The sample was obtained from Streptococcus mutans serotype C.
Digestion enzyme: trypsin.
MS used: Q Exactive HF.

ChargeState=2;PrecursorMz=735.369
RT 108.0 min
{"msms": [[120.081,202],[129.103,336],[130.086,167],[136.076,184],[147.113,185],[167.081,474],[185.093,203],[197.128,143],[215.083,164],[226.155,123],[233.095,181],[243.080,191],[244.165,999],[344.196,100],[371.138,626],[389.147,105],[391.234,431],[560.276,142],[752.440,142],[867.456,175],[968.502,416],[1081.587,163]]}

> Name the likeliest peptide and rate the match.
#1 EMQLTDFTLFPK (99%)

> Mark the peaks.
imm(F) at 120.081, y1-H2O at 129.103, y1-NH3 at 130.086, y1 at 147.113, y2-H2O at 226.155, a2 at 233.095, b2-H2O at 243.080, y2 at 244.165, b3-H2O at 371.138, b3 at 389.147, y3 at 391.234, y6 at 752.440, y7 at 867.456, y8 at 968.502, y9 at 1081.587